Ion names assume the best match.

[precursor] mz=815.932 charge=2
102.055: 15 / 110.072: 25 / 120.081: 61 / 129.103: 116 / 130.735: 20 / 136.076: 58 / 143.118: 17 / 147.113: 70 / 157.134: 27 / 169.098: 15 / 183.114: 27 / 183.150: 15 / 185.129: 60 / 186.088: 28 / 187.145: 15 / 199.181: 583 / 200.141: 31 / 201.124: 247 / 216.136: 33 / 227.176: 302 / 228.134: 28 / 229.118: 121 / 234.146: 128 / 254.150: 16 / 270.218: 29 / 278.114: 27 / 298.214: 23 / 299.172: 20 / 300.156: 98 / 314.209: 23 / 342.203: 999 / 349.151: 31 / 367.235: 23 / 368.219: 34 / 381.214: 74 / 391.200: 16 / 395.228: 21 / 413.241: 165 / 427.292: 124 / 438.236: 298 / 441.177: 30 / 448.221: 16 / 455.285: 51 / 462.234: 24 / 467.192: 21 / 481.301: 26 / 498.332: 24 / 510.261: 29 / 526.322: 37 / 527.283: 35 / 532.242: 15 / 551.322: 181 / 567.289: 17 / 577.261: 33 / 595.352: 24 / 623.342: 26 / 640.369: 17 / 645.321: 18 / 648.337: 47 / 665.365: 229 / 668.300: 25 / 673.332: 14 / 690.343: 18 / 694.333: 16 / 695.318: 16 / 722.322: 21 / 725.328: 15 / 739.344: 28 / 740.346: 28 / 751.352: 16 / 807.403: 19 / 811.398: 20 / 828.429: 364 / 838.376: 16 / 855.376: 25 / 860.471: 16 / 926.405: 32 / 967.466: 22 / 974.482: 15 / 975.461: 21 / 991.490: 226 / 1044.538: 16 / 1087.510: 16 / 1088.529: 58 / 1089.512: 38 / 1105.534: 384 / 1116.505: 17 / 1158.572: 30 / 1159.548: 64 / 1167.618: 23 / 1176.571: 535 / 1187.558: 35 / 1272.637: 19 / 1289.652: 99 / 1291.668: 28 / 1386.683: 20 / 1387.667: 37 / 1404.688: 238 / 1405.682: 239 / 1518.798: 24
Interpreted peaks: 120.081 -> imm(F), 129.103 -> y1-H2O+, 136.076 -> imm(Y), 147.113 -> y1+, 157.134 -> internal IA-CO, 185.129 -> internal IA, 186.088 -> internal AN, 199.181 -> a2+, 200.141 -> internal NL-CO, 201.124 -> internal LD-CO, 216.136 -> y2-H2O+, 227.176 -> b2+, 228.134 -> internal NL, 229.118 -> internal LD, 234.146 -> y2+, 278.114 -> internal NY, 299.172 -> internal IAN, 300.156 -> internal DIA, 314.209 -> a3+, 342.203 -> b3+, 349.151 -> internal ANY, 381.214 -> y3+, 391.200 -> internal YNL, 413.241 -> internal LDIA, 427.292 -> a4+, 438.236 -> y4+, 441.177 -> internal NYY, 448.221 -> internal YNLG, 455.285 -> b4+, 462.234 -> internal IANY, 498.332 -> a5+, 526.322 -> b5+, 551.322 -> y5+, 623.342 -> b6-NH3+, 640.369 -> b6+, 648.337 -> y6-NH3+, 665.365 -> y6+, 694.333 -> y12-NH3++, 811.398 -> y7-NH3+, 828.429 -> y7+, 991.490 -> y8+, 1105.534 -> y9+, 1158.572 -> y10-H2O+, 1159.548 -> y10-NH3+, 1176.571 -> y10+, 1272.637 -> y11-NH3+, 1289.652 -> y11+, 1386.683 -> y12-H2O+, 1387.667 -> y12-NH3+, 1404.688 -> y12+, 1405.682 -> y12+ isotope
Top candidate: LLDIANYYNLGFSK [0.99]
Mods: none | Formula: C77H115N17O22 | Theoretical neutral mass: 1629.8403 Da | Share of listed intensity explained: 86% | Bond coverage: 12 of 13 | Taxon: Methanococcus maripaludis | Precursor neutral mass: 1629.849 Da | Residues the ladder does not order: none

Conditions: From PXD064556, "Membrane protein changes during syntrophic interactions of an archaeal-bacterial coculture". The study's record names Nitratidesulfovibrio vulgaris str. Hildenborough and Methanococcus maripaludis S2. Experimental condition: treatment: monoculture; material: whole cells; medium: CCMA medium, anaerobic, 37 °C; time: stationary phase. The proteins were cleaved with trypsin. Instrument: Orbitrap Exploris 480, HCD.